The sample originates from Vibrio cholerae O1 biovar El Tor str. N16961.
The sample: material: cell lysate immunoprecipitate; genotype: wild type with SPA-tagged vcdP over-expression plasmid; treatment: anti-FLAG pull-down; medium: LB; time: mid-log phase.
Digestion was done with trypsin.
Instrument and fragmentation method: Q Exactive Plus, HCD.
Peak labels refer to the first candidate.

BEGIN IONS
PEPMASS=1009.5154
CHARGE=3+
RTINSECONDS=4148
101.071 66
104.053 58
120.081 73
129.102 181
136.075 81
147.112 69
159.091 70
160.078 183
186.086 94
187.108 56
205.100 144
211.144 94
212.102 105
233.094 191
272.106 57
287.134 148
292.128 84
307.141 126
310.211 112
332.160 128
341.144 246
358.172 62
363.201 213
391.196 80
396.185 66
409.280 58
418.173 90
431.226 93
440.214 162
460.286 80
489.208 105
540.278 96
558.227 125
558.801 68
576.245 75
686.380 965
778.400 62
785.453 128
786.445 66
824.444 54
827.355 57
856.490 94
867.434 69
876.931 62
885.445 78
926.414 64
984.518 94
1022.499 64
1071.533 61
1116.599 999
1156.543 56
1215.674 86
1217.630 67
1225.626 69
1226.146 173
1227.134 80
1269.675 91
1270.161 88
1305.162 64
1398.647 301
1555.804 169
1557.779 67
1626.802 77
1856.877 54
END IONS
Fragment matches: 101.071 immonium Q; 104.053 immonium M; 129.102 y1-H2O; 136.075 immonium Y; 147.112 y1; 186.086 internal GQ; 187.108 internal VS; 205.100 a2; 211.144 internal PL; 212.102 internal PN; 233.094 b2; 272.106 b3-H2O; 287.134 internal TGQ; 310.211 internal PLV; 332.160 internal PYA; 341.144 internal PNE; 358.172 internal TGQA; 409.280 internal PLVV; 418.173 b4; 431.226 internal VPYA; 440.214 internal PNEV; 460.286 y4; 489.208 b5; 540.278 internal PEANK; 558.227 b6-H2O; 558.801 y10²⁺; 576.245 b6; 686.380 y6; 778.400 y14²⁺; 785.453 y7; 856.490 y8; 867.434 b9-H2O; 885.445 b9; 984.518 b10; 1071.533 b11; 1116.599 y10; 1215.674 y11; 1217.630 y23-NH3²⁺; 1226.146 y23²⁺; 1269.675 y24²⁺; 1305.162 y25²⁺; 1555.804 y14; 1856.877 y17
Possible peptides: {"MTGQASPLVVSVN[Deamidated]DAPNEVPYAVPEANKK": "60%", "MTGQASPLVVSVNDAPNEVPYAVPEANKK isolated at M+1": "30%"}
The 1 Da shift has two readings: isotope or deamidation.
Species: Vibrio cholerae